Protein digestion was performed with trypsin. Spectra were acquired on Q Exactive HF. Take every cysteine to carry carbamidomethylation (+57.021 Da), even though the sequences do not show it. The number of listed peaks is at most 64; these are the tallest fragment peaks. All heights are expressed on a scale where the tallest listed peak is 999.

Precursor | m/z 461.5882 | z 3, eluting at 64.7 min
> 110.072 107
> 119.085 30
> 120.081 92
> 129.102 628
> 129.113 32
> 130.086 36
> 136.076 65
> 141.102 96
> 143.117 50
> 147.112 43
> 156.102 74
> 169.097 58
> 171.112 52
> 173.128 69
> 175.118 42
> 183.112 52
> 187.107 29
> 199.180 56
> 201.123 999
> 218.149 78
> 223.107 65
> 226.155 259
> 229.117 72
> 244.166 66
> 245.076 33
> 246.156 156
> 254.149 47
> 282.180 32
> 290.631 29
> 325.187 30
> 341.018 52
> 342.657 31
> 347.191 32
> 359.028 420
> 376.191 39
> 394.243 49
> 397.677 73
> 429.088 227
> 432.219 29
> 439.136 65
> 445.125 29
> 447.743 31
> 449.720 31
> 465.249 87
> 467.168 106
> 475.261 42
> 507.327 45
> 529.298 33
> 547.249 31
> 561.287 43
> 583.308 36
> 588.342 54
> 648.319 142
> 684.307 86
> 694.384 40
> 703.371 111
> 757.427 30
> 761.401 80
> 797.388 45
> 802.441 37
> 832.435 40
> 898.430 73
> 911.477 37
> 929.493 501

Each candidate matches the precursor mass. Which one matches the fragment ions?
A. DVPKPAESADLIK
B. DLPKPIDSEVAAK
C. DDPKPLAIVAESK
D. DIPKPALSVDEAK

DIPKPALSVDEAK, listed as D. How many b and y ions match? 1 for A, 8 for B, 1 for C and 12 for D.

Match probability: 99%
Marked peaks:
129.102,y_1-18
130.086,y_1-17
147.112,y_1
201.123,a_2
218.149,y_2
229.117,b_2
282.180,PAL internal
347.191,y_3
394.243,PKPA internal
465.249,y_9(2+)
507.327,PKPAL internal
529.298,y_10(2+)
561.287,y_5
583.308,b_11(2+)
648.319,y_6
761.401,y_7
832.435,y_8
911.477,y_9-18
929.493,y_9